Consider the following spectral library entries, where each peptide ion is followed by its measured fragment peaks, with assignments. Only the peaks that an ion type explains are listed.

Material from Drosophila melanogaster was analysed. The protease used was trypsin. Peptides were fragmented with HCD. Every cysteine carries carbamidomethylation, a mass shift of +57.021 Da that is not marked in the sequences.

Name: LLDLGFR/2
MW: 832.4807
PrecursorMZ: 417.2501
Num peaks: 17
120.0816 362 immonium F
158.0932 57 y1-NH3
175.1197 152 y1
199.1815 681 a2
201.1243 56 internal LD-CO
227.1771 115 b2
229.1192 35 internal LD
286.1418 34 internal DLG
305.1619 22 y2-NH3
342.2044 50 b3
362.1844 60 y3-NH3
379.2105 146 y3
492.2951 480 y4
590.2935 31 y5-NH3
607.3228 999 y5
702.3989 25 y6-H2O
720.4071 278 y6
Confidence in the match: 99%

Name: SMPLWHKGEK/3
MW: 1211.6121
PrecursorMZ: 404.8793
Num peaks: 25
104.0534 72 immonium M
110.0720 198 immonium H
129.1029 403 y1-H2O
130.0869 184 y1-NH3
147.1133 285 y1
159.0923 307 immonium W
191.0856 999 a2
219.0807 158 b2
258.1457 54 y2-H2O
333.1778 173 y3
392.7102 53 y6^2
397.2245 86 internal PLW
437.2320 52 internal LWH
443.2622 66 y4-H2O
449.2518 97 y7^2
461.2732 293 y4
488.7734 58 y8-H2O^2
497.7788 324 y8^2
534.2831 69 internal PLWH
580.3186 79 y5-H2O
598.3332 330 y5
662.3779 67 internal PLWHK
766.4024 93 y6-H2O
784.4131 760 y6
897.4969 268 y7
Confidence in the match: 99%

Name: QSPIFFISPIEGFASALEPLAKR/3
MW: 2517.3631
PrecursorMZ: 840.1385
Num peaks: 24
120.0816 999 immonium F
175.1196 337 y1
216.0988 269 b2
295.1447 252 b3-H2O
358.2131 359 internal PIF
408.2264 190 b4-H2O
409.2099 484 b4-NH3
427.2197 152 internal SPIE
556.2877 138 b5-NH3
584.3903 995 y5
702.3617 254 b6-H2O
713.4355 237 y6
720.3798 178 b6
799.9532 292 y15^2
826.5197 519 y7
843.4722 246 y16^2
843.9703 311 y16^2 iso1
897.5569 295 y8
902.4840 186 b8-H2O
984.5921 757 y9
1037.6140 188 y10-H2O
1055.6189 494 y10
1259.7140 423 y12
1598.8954 263 y15
Confidence in the match: 90%

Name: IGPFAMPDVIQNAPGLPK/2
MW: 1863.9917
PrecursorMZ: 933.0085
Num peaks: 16
120.0815 211 immonium F
129.1028 181 y1-H2O
147.1134 129 y1
244.1665 233 y2
302.1515 140 internal GPF
312.1557 76 internal PDV
316.1664 205 internal PFA
373.1883 137 internal GPFA
486.2740 158 b5
511.3246 322 y5
582.3640 157 y6
589.3204 166 a6
617.3135 205 b6
696.3995 69 y7
1248.7007 999 y12
1379.7405 206 y13
Confidence in the match: 99%